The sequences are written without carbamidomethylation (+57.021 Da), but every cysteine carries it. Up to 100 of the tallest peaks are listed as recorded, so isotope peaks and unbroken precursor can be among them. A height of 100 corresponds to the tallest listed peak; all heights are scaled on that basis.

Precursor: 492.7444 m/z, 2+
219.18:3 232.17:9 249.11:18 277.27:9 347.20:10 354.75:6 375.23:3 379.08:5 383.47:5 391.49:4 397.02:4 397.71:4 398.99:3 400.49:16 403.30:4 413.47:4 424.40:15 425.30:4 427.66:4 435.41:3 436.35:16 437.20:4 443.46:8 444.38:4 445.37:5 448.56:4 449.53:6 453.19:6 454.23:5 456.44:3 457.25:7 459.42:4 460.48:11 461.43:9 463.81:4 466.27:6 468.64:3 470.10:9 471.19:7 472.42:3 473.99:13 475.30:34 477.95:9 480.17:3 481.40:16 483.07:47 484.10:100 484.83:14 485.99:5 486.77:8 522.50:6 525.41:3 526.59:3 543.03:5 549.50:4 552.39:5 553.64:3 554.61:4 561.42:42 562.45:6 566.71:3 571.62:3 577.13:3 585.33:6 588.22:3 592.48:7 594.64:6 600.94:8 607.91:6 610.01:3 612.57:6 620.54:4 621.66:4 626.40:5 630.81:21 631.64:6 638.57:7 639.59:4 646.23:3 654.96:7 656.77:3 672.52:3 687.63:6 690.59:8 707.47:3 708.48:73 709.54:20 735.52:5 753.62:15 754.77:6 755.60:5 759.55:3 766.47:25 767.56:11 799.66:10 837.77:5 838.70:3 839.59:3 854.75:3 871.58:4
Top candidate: IYM(ox)TLDGR
Chance of being right: 99%
Precursor mass error: -0.4 ppm; Matched intensity: 41%; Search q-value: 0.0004; Neutral mass: 983.474 Da; Residues the ladder does not order: G7-R8
Annotated peaks:
* 232.17 = y2
* 249.11 = a2
* 277.27 = b2
* 347.20 = y3
* 424.40 = b3
* 425.30 = b3 13C
* 436.35 = y7^2+
* 460.48 = y4
* 484.10 = precursor-H2O^2+
* 525.41 = b4
* 561.42 = y5
* 562.45 = y5 13C
* 638.57 = b5
* 639.59 = b5 13C
* 708.48 = y6
* 709.54 = y6 13C
* 735.52 = b6-H2O
* 753.62 = b6
* 754.77 = b6 13C
* 871.58 = y7

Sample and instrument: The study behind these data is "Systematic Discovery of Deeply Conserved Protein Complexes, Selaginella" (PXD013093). The sample analysed here came from Selaginella moellendorffii. Conditions of this sample: run type: fraction series; material: green tissue; extract: native protein extract, size exclusion chromatography; fraction: SEC fraction 30. Proteolysis: trypsin. Mass spectrometer used: Orbitrap Fusion Lumos. Expect fragment mass errors of up to 0.5 m/z.